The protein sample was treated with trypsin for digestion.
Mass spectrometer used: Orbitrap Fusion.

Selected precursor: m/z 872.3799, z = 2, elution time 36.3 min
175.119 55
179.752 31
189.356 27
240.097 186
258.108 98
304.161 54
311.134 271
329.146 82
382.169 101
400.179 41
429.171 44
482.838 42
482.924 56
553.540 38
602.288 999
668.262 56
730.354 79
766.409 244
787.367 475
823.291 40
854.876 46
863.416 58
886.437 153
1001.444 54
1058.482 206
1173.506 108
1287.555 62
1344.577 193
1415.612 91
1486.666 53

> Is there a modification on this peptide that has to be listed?
No, none to report.

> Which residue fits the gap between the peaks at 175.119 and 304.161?
A gap of 129.042 fits glutamate (E), residue mass 129.043.

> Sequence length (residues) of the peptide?
Its length is 17 residues.

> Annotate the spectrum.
{"y1": 175.119, "b2-H2O": 240.097, "b2": 258.108, "y2": 304.161, "b3-H2O": 311.134, "b3": 329.146, "b4-H2O": 382.169, "b4": 400.179, "y5": 602.288, "b7-H2O": 668.262, "y6": 730.354, "y7": 787.367, "y8": 886.437, "y10": 1058.482, "y11": 1173.506, "y12": 1287.555, "y13": 1344.577, "y14": 1415.612}

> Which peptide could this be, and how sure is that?
EQAAGNDGDVGQPSNER
Conf.: 99%

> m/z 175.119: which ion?
m/z 175.119 is due to y1, that is, the last residue (R), charge 1+.

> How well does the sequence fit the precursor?
Error in ppm: -0.2 (calculated m/z 872.3801).